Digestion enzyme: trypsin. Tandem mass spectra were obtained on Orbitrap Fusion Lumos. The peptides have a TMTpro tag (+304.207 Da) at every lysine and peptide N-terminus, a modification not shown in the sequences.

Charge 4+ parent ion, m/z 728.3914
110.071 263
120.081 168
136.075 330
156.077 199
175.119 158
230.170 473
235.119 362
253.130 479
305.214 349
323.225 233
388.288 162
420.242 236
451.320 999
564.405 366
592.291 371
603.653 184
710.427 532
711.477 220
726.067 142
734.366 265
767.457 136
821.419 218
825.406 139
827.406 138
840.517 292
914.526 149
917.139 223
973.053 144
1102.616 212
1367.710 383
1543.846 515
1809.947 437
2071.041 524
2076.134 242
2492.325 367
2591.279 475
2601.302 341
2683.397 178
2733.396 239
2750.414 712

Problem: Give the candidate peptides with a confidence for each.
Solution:
1. DGDKNNDGRIDFDEFLK, 99%

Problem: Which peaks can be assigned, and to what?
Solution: imm F at 120.081; cleaved tag at 305.214; b1 at 420.242; y1 at 451.320; y2 at 564.405; b3 at 592.291; b11(3+) at 603.653; y3 at 711.477; y4 at 840.517; y6 at 1102.616; b7 at 1367.710; y10 at 1543.846; b13 at 2071.041

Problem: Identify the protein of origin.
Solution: Troponin C, skeletal muscle (Tnnc2, P20801), residues 138 to 154.

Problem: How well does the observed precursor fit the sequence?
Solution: Calculated m/z: 728.3908; error: +0.8 ppm.

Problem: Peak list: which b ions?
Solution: b1, b3, b7, b11 and b13.

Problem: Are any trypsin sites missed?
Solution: 2, after K4 and R9.